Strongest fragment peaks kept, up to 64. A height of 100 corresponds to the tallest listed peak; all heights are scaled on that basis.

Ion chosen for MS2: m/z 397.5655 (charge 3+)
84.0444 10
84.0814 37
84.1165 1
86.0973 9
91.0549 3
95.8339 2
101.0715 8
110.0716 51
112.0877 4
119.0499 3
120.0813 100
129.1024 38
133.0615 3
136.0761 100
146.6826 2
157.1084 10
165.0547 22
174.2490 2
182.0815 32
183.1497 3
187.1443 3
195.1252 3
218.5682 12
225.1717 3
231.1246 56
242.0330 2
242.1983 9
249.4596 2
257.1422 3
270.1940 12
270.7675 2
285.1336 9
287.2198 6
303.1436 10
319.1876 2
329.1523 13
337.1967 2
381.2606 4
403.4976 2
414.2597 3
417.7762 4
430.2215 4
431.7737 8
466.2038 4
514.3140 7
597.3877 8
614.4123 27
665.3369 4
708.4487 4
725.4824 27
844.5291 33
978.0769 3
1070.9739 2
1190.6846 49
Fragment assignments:
imm Q-NH3 84.0444
imm K-NH3 84.0814
imm L/I 86.0973
imm Q 101.0715
imm H 110.0716
imm R-NH3 112.0877
imm F 120.0813
imm Y 136.0761
y1 182.0815
a2 242.1983
HF-CO internal 257.1422
b2 270.1940
HF internal 285.1336
y2 329.1523
b3-NH3 381.2606
b7++ 431.7737
y3 466.2038
b5 597.3877
y5 665.3369
b6-NH3 708.4487
b6 725.4824
b7-H2O 844.5291
precursor 1190.6846
Best candidate: RLKQAKHFY (confident, 99%)
Formula: C56H87N17O12
Calculated mass: 1189.6720 Da
Mass error: +2.2 ppm
Explained intensity: 69%
Bonds covered: 6 of 8
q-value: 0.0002
Protein match: Sacsin (SACS, Q9NZJ4)
Location: 3533-3541
Protein's organism: Homo sapiens
Precursor neutral mass: 1189.675 Da
Stretches of unproven order: R1-L2, K3-Q4

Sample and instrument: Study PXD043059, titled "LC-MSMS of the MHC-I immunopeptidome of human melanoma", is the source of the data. The sample originates from Homo sapiens. The sample: extract: MHC class I immunoprecipitated peptides. Which protease was used? None; the peptides were measured undigested. The mass spectrometer used for acquisition was orbitrap.